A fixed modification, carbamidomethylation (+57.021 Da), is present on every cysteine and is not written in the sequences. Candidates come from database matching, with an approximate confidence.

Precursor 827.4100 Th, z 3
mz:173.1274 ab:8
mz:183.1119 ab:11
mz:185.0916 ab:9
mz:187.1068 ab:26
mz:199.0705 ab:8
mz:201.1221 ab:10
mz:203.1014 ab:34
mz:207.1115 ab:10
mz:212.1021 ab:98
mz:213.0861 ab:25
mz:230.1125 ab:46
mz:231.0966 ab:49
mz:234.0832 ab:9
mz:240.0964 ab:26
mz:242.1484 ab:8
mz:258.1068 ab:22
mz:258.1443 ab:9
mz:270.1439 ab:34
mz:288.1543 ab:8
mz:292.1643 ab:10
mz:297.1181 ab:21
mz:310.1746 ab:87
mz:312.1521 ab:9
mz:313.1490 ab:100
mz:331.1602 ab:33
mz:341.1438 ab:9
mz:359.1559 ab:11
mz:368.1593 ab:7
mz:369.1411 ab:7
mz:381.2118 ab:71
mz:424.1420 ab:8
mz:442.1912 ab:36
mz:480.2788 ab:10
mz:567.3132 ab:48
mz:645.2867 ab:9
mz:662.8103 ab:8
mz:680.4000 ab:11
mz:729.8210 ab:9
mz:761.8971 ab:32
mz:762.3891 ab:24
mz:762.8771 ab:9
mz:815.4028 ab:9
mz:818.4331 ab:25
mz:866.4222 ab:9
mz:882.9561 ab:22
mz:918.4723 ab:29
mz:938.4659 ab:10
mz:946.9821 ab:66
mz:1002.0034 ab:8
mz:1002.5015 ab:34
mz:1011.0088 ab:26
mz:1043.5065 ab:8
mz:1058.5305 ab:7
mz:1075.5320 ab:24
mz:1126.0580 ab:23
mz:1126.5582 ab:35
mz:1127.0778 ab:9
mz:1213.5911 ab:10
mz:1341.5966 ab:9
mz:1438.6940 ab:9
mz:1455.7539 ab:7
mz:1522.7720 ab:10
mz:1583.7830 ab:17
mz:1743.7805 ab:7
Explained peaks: b3-H2O+ (313.15), b2-H2O+ (212.10), y2+ (310.17), y3+ (381.21), y17++ (946.98), int. TE (231.10), y5+ (567.31), b2+ (230.11), b4-H2O+ (442.19), y20++ 13C (1126.56), y18-NH3++ (1002.50), int. TE-CO (203.10), b3+ (331.16), y13++ (761.90), y16++ (918.47), int. EQ-H2O (240.10), int. SV (187.11), y18++ (1011.01), y14++ (818.43), int. TE-H2O (213.09), y19++ (1075.53), y20++ (1126.06), int. EQ (258.11), y15++ (882.96), y6+ (680.40), int. VT-H2O (183.11), int. TEQ (359.16), y13+ (1522.77), y17-NH3++ (938.47), y2-H2O+ (292.16), y4+ (480.28), int. VT (201.12), b6+ (645.29), int. SVA (258.14), int. TEQ-H2O (341.14), y18-H2O++ (1002.00), int. VT-CO (173.13)
Proposed peptide: (carb)-SVTEQGAELSNEERNLLSVAYK [almost certain, 99%]
PTMs: carbamylation on the N-terminus
Precursor mass error: -4.4 ppm
Species: Homo sapiens
Neutral mass: 2479.208 Da

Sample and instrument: Sampled organism(s): Homo sapiens. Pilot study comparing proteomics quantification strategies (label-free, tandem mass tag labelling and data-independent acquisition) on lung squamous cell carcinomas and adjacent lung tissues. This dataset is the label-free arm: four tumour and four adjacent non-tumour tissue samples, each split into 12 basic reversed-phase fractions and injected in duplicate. Experimental condition: material: lung tissue; clinical group: adjacent non-tumor lung; method: label-free LC-MS/MS, Q Exactive, basic reversed-phase fractionation; fraction: bRPLC fraction 01. The proteins had been digested by trypsin. Which fragmentation method? HCD.